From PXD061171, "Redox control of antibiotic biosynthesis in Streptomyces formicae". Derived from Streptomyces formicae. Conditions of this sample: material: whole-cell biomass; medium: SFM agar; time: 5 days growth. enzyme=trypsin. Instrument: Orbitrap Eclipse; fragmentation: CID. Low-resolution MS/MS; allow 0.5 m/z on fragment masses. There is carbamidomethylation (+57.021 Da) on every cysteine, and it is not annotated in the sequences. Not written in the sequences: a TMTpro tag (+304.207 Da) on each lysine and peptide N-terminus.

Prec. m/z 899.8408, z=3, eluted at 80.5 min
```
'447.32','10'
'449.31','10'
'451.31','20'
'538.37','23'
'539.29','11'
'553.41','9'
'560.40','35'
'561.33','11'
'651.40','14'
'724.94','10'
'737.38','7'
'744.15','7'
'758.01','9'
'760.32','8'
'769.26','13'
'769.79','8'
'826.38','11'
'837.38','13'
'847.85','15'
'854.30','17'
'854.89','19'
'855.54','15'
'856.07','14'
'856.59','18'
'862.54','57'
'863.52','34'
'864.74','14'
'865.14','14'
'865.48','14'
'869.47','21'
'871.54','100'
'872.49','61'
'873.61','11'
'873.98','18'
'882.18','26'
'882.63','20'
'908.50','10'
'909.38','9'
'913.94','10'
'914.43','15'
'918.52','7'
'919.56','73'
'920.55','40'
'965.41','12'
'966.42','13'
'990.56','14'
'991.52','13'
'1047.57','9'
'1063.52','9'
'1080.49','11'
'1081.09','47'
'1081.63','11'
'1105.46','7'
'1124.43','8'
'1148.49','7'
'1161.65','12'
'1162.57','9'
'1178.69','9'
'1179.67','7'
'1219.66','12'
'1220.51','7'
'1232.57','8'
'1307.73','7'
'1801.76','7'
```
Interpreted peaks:
mz,ion
447.32,b2
451.31,y1
538.37,y2
539.29,y2 isotope
560.40,b3
561.33,b3 isotope
651.40,y3
769.26,b13^2
826.38,b15^2
854.89,b16^2
856.59,y16-H2O^2
862.54,y5
863.52,y5 isotope
865.48,y16^2
871.54,b6
872.49,b6 isotope
914.43,y17^2
918.52,b18^2
919.56,y6
920.55,y6 isotope
990.56,y7
1047.57,y8
1080.49,b21^2
1124.43,b22^2
1161.65,y10
1162.57,y10 isotope
1178.69,b9
1179.67,b9 isotope
1232.57,y11
1307.73,b10
Candidates, best first:
1. AALPDVPPIESAAGGGAGPNLSK (0.99)
Calculated mass: 2696.4994 Da; Precursor error: +0.4 ppm; Matched intensity: 61%; Cleavages seen: 15 of 22; Protein match: ATP-dependent Clp protease, ATP-binding subunit ClpC (KY5_4488, A0A291QDC0); Residues: 818-840; Organism: Streptomyces formicae; Neutral mass: 2696.501 Da; Order taken from the database: A1-A2, P4-V6, P8-I9, S11-A12, P19-N20